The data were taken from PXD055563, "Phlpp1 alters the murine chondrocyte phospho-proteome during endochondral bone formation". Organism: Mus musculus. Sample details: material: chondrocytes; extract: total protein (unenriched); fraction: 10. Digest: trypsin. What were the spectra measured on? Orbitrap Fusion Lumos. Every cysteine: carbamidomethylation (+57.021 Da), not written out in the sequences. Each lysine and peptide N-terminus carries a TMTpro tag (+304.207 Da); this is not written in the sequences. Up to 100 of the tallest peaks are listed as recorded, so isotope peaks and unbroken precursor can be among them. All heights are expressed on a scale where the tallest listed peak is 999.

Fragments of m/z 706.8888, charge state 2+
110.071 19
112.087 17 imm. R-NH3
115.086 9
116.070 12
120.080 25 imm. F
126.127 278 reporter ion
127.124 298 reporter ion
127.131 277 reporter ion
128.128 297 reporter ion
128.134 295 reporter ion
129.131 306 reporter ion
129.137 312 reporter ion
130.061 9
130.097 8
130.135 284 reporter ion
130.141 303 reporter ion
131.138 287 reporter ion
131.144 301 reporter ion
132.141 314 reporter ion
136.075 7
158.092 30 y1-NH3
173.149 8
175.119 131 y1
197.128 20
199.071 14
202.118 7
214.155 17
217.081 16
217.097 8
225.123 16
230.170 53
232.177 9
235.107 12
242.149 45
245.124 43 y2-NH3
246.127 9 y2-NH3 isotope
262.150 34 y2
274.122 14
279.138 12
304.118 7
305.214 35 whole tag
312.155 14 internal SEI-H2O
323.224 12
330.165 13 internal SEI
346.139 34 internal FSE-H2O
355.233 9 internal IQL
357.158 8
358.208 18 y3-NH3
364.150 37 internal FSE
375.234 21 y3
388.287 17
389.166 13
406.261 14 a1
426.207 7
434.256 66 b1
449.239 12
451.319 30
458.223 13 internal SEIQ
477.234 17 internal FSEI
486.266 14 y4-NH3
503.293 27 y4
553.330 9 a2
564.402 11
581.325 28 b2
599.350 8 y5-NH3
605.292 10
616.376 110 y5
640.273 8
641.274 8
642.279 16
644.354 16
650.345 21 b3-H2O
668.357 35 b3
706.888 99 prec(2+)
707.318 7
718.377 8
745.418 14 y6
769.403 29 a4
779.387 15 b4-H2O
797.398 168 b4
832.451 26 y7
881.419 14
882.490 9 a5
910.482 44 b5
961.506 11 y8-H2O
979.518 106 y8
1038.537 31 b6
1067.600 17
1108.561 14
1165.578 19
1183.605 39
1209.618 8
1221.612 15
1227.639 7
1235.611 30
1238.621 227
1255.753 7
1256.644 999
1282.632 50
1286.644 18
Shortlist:
#1 EFSEIQLSR (secure, 99%)
Molecular formula: C56[13C]7H102N14[15N]2O20
Calculated monoisotopic mass: 1411.7632 Da
Precursor error: -0.1 ppm
Explained intensity: 71%
Bond coverage: 8 of 8
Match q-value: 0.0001
Measured neutral mass: 1411.763 Da